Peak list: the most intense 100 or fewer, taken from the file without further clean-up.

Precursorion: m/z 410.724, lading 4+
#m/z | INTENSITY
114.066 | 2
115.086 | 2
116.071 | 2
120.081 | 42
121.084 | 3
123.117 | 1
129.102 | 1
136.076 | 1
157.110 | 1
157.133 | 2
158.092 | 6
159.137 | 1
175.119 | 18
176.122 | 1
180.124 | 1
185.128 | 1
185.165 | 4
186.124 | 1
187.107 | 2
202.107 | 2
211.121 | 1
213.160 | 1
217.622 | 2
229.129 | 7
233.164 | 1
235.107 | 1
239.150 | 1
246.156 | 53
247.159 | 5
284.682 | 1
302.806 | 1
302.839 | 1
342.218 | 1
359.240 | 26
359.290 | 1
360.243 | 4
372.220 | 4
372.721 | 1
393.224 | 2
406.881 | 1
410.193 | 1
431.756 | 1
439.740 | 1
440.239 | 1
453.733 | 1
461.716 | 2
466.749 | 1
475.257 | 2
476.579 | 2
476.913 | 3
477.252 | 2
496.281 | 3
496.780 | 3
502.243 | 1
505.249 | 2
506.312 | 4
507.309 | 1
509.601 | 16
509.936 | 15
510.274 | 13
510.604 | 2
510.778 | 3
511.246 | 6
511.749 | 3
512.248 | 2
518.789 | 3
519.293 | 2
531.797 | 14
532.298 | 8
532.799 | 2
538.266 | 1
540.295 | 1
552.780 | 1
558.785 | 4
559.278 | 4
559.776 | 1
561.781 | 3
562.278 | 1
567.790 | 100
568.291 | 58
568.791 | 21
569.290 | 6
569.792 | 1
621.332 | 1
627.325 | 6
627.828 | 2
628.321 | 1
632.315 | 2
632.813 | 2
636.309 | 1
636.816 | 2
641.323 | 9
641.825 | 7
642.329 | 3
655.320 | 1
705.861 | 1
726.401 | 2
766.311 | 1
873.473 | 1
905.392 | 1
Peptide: LVRSMRFEDFLAR
ID confidence: 99%
Also possible: none close
Monoisotopic mass: 1638.8664 Da
Bonds covered: 9 of 12
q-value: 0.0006
Protein: 2-oxoglutarate dehydrogenase-like, mitochondrial (Ogdhl, E9Q7L0)
Residues: 264-276
Taxon: Mus musculus
Observed mass: 1638.867 Da
Fragment assignments: 567.79 (b9^2+); 568.29 (b9^2+ M+1); 246.16 (y2); 120.08 (immonium F); 359.24 (y3); 568.79 (b9^2+ M+2); 175.12 (y1); 509.60 (y12^3+); 509.94 (y12^3+ M+1); 510.27 (y12^3+ M+2); 641.32 (b10^2+); 641.83 (b10^2+ M+1); 229.13 (y2-17); 158.09 (y1-17); 569.29 (b9^2+ M+3); 247.16 (y2 M+1); 372.22 (b6^2+); 506.31 (y4); 185.17 (a2); 360.24 (y3 M+1); 558.79 (b9-18^2+); 559.28 (b9-17^2+); 121.08 (immonium F M+1); 642.33 (b10^2+ M+2); 476.91 (y11^3+ M+1); 726.40 (b6-17); 476.58 (y11^3+); 632.32 (b10-18^2+); 157.13 (internal LA-28); 510.60 (y12^3+ M+3); 636.82 (y10^2+ M+1); 477.25 (y11^3+ M+2); 632.81 (b10-18^2+ M+1); 180.12 (y3^2+); 559.78 (b9-17^2+ M+1); 213.16 (b2); 176.12 (y1 M+1); 636.31 (y10^2+); 372.72 (b6^2+ M+1); 621.33 (y5); 185.13 (internal LA); 873.47 (b7-17); 157.11 (y1-18); 342.22 (y3-17)

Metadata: Sample origin: Mus musculus. Experimental condition: strain: NRAS-mutated mouse melanoma cells; material: cultured melanoma cells; medium: HAM F-12 with 10% fetal bovine serum; extract: anti-ARAF immunoprecipitation, on-bead tryptic digest. Digestion enzyme: trypsin. The spectra come from Q Exactive HF-X, and fragmentation was by HCD.